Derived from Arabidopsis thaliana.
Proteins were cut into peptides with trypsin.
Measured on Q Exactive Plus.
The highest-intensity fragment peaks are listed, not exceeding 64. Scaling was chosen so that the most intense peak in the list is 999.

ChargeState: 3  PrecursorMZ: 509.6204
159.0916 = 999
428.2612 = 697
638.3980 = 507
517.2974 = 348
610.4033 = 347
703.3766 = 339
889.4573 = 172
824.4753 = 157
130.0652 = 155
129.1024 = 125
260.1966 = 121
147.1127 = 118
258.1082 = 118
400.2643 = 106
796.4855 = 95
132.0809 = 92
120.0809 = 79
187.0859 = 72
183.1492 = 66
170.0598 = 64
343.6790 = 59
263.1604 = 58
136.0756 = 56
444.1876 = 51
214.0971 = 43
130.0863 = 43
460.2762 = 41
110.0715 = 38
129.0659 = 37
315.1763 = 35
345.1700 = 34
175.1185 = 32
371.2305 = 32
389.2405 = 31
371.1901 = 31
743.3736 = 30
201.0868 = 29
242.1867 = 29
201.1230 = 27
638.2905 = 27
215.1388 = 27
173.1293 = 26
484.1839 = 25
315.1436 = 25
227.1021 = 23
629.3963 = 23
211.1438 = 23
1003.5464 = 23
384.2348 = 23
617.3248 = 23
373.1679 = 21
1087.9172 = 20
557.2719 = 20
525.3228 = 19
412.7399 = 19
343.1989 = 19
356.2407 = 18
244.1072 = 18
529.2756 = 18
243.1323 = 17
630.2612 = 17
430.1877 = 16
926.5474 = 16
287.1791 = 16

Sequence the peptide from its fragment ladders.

With m/z 509.6204 and charge 3+, the precursor has a neutral mass of 1525.839 Da.

With water plus a proton (19.018) as the starting point, the y ladder from the C-terminus reads:
y1 147.1127: +128.0949 = K
y2 260.1966: +113.0839 = L/I
y3 389.2405: +129.0439 = E
y4 460.2762: +71.0357 = A
y5 517.2974: +57.0212 = G
y6 703.3766: +186.0792 = W
y7 889.4573: +186.0807 = W
Difference between MH+ and the last y ion: 637.39 = a gap, not read here

For the b series, read from the N-terminus and start from a proton (1.007):
b 315.1763: +314.1690 = tentatively K + W, order unknown
b 428.2612: +113.0849 = L/I
b 638.3980: +210.1368 = tentatively L/I + P, order unknown
b 824.4753: +186.0773 = W

Reading, N- to C-terminus: {314.1690}L{210.1368}WWGAELK (unresolved stretches are given as masses). I and L are not distinguished.

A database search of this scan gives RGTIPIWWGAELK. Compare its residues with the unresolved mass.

RGT accounts for the 314.1690 gap (calc. 314.170).
PI accounts for the 210.1368 gap (calc. 210.137).
Whole peptide: calculated 1525.841 Da, measured 1525.839.

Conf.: confident
Interpreted peaks: 159.0916 imm. W; 428.2612 b4; 638.3980 b6; 517.2974 y5; 610.4033 a6; 703.3766 y6; 889.4573 y7; 824.4753 b7; 129.1024 y1-H2O; 260.1966 y2; 147.1127 y1; 258.1082 internal GAE; 400.2643 a4; 796.4855 a7; 183.1492 internal IP-CO; 343.6790 y6-NH3²⁺; 263.1604 b5²⁺; 444.1876 internal WGAE; 130.0863 y1-NH3; 460.2762 y4; 129.0659 internal GA; 315.1763 b3; 345.1700 internal WW-CO; 371.2305 y3-H2O; 389.2405 y3; 371.1901 internal GAEL; 201.0868 internal AE; 242.1867 y2-H2O; 215.1388 internal TI; 315.1436 internal WGA; 211.1438 internal IP; 373.1679 internal WW; 412.7399 b7²⁺; 244.1072 internal WG; 243.1323 internal EL; 430.1877 internal WWG; 287.1791 a3